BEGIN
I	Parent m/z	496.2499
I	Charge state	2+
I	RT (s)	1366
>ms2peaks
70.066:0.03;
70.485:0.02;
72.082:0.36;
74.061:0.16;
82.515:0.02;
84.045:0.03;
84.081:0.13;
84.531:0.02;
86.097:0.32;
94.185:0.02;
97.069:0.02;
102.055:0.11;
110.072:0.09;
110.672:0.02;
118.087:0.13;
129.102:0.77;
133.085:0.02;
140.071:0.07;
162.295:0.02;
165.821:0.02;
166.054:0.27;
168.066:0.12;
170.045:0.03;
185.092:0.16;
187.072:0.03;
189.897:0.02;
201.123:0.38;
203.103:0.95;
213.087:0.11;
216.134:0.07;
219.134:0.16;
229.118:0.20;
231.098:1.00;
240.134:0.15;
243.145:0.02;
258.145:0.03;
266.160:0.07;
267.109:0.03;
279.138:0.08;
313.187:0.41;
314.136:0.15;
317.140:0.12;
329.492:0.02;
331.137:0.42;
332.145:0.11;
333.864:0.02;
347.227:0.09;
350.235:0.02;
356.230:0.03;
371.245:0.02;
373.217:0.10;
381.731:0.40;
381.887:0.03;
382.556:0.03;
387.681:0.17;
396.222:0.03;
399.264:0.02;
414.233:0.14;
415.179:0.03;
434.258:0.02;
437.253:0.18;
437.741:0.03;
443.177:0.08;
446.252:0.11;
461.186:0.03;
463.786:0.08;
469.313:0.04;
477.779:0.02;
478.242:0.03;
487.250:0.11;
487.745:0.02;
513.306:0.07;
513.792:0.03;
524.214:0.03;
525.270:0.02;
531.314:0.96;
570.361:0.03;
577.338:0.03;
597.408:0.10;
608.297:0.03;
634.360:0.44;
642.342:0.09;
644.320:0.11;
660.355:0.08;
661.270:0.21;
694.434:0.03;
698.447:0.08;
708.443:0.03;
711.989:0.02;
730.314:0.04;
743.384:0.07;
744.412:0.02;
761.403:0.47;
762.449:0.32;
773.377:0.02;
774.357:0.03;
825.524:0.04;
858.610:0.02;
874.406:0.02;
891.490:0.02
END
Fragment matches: 118.09 [y1], 219.13 [y2], 347.23 [y3], 434.26 [y4], 531.31 [y5], 266.16 [y5^2+], 660.36 [y6], 761.40 [y7], 231.10 [b2], 332.15 [b3], 461.19 [b4], 773.38 [b7], 874.41 [b8], 201.12 [y2-H2O], 513.31 [y5-H2O], 642.34 [y6-H2O], 743.38 [y7-H2O], 213.09 [b2-H2O], 314.14 [b3-H2O], 443.18 [b4-H2O], 74.06 [a1], 203.10 [a2], 487.25 [precursor-H2O^2+], 487.75 [precursor-NH3^2+], 185.09 [int(PS)], 216.13 [int(SK)], 313.19 [int(PSK)], 415.18 [int(TEPS)], 70.07 [imm(P)], 72.08 [imm(V)], 84.05 [imm(E-H2O)], 84.08 [imm(K-NH3)], 102.06 [imm(E)]
Sequences that fit:
1) TETEPSKTV (confidence 99%)
Modified residues: none | Chemical formula: C41H70N10O18 | Monoisotopic mass: 990.4870 Da | Error: -1.7 ppm | Cleavages seen: 7 of 8 | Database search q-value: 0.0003 | Organism: Homo sapiens | Observed mass: 990.485 Da | Order not shown by the fragments: T1-E2
Likely also present: VEKGGKIIM[Oxidation] [z=2] - 166.05 [y1], 229.12 [b2], 279.14 [y2], 414.23 [b4], 577.34 [y5], 634.36 [y6], 762.45 [y7], 891.49 [y8]

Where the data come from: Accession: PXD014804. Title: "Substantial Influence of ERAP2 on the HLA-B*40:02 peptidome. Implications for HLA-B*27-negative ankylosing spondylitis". The sample was taken from Homo sapiens. The sample: strain: HMy2.C1R transfected with HLA-B*40:02; material: B lymphoblastoid cells; extract: HLA class I-bound peptides (W6/32 immunoaffinity, acid elution). Protease treatment was omitted before the peptides were measured. Spectra from Q Exactive, fragmentation method HCD.